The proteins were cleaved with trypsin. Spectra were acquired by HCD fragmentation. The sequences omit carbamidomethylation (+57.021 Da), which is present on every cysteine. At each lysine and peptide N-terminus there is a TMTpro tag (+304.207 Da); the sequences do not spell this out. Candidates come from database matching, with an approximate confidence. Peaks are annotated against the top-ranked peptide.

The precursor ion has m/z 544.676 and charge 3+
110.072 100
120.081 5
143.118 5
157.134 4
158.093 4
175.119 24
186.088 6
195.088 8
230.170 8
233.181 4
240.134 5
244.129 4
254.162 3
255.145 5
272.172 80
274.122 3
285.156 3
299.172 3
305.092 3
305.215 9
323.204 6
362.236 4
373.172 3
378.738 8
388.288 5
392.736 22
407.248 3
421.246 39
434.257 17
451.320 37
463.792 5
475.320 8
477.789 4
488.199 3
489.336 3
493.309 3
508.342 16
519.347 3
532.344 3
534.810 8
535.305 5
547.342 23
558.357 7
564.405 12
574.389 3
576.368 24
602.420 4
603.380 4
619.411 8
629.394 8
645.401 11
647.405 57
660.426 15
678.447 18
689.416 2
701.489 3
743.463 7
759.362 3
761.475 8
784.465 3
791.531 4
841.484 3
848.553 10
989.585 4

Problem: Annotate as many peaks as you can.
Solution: y1 +K = 451.32; y2 +I = 564.41; y3 +N = 678.45; y4 +I = 791.53; y5 +G = 848.55; y6++ +H = 493.31; b1 +G = 362.24; b2 +L = 475.32; b3 +T = 576.37; b4 +A = 647.41; b5 +H = 784.47; b5++ = 392.74; b6 +G = 841.48; b6++ = 421.25; b7++ +I = 477.79; b8++ +N = 534.81; b3-H2O = 558.36; b4-H2O = 629.39; a4 = 619.41; HG internal = 195.09; GIN internal = 285.16; Imm-H = 110.07; tag ion = 305.22

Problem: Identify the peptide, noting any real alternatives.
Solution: GLTAHGINIK
Posterior probability: 99%